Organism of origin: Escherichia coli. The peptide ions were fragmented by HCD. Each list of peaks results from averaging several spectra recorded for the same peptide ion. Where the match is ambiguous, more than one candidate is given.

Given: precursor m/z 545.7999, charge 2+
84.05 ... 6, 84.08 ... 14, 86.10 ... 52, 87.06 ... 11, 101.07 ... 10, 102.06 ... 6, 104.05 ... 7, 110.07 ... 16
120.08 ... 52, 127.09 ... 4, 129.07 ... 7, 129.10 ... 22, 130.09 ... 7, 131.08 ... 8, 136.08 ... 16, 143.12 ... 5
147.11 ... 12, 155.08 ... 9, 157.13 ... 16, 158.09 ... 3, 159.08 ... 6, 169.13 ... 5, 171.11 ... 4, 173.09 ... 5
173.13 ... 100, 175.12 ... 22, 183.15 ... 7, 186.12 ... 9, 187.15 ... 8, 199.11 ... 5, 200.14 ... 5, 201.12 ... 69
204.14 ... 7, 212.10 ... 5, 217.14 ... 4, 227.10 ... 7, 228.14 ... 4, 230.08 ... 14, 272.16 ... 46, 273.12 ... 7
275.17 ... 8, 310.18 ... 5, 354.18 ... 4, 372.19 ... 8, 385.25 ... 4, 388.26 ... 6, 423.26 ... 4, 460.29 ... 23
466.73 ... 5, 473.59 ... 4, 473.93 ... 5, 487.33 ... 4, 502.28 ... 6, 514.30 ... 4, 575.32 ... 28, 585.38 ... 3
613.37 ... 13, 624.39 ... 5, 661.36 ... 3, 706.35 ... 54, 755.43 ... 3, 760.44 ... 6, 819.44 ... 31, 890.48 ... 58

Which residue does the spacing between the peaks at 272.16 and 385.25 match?
That is a gap of 113.09, so it matches leucine or isoleucine (L/I) (residue mass 113.08).

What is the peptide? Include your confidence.
SLALMDTALR (confidence 99%)

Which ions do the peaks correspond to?
173.13: a2
201.12: b2
890.48: y8
706.35: y6
86.10: immonium L/I
272.16: b3
819.44: y7
575.32: y5
460.29: y4
175.12: y1
155.08: int TA-H2O
104.05: immonium M
173.09: int TA
385.25: b4
158.09: y1-NH3

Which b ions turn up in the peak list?
b2, b3 and b4.

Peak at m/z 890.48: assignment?
Identity of m/z 890.48: y8 - the last 8 residues (ALMDTALR), charge 1+.